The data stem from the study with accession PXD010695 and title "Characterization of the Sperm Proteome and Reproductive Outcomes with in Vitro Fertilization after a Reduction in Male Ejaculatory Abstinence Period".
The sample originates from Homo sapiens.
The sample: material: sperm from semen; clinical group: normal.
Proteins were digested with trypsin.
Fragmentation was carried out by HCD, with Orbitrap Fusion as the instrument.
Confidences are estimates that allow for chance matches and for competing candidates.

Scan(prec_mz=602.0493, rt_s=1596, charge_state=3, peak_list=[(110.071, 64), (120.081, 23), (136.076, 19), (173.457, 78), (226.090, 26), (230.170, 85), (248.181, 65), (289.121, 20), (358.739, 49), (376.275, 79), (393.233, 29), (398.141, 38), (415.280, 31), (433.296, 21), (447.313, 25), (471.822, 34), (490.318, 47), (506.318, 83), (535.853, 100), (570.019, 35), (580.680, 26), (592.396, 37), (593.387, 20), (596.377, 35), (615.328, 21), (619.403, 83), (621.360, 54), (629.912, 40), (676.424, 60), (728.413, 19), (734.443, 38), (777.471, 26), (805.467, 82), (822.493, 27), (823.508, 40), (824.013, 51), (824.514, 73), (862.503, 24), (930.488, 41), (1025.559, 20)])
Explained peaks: {"230.170": "intact tag", "358.739": "b2 2+", "376.275": "y1", "415.280": "b3 2+", "471.822": "b4 2+", "490.318": "y2", "535.853": "b5 2+", "592.396": "b6 2+", "596.377": "precursor-NH3 3+", "621.360": "y3", "734.443": "y4", "862.503": "y5"}
Call: (tmt)-K(tmt)EILQIMNK(tmt) (prob. 99%)
PTMs: a TMT 6/10/11-plex tag on the N-terminus, a TMT 6/10/11-plex tag on K1 and a TMT 6/10/11-plex tag on K9 | Molecular formula: C73[13C]12H149N16[15N]3O20S | Bond coverage: 7 of 8 | Source protein: Polyribonucleotide nucleotidyltransferase 1, mitochondrial (PNPT1, Q8TCS8) | Position in protein: 583-591 | Organism: Homo sapiens | Neutral mass: 1803.126 Da